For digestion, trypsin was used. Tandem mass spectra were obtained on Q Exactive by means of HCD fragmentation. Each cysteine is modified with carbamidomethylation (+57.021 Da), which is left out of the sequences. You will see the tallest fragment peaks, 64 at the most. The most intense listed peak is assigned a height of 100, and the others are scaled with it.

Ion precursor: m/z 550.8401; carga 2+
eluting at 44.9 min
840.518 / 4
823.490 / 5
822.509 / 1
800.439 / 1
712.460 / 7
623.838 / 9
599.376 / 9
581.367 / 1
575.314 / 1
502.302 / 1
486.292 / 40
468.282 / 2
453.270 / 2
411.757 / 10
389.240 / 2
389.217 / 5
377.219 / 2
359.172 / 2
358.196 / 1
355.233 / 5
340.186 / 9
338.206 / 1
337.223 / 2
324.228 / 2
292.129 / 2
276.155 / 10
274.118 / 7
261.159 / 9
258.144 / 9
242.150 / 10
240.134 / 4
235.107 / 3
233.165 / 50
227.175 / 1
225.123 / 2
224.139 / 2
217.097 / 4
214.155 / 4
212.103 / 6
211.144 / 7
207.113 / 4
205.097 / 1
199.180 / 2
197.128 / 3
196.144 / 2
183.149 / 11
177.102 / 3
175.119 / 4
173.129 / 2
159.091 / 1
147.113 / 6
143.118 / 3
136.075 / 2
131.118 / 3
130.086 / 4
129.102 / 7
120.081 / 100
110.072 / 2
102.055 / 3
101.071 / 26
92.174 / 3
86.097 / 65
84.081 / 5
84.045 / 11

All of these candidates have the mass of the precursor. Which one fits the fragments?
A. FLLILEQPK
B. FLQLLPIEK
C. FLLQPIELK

Candidate B.

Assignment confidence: 99%
Assigned peaks: immonium E-H2O (84.045), immonium K-NH3 (84.081), immonium L/I (86.097), immonium Q (101.071), immonium E (102.055), immonium F (120.081), y1-H2O (129.102), y1-NH3 (130.086), y1 (147.113), LP-CO internal (183.149), LL-CO internal (199.180), LP internal (211.144), LQ-CO internal (214.155), LL internal (227.175), a2 (233.165), LQ internal (242.150), y2-H2O (258.144), b2 (261.159), y2 (276.155), LLP internal (324.228), PIE internal (340.186), LQL internal (355.233), b3 (389.217), y3 (389.240), y7-H2O(2+) (411.757), LPIE internal (453.270), y4-H2O (468.282), y4 (486.292), b4 (502.302), y5-H2O (581.367), y5 (599.376), y6 (712.460), y7-H2O (822.509), y7-NH3 (823.490), y7 (840.518)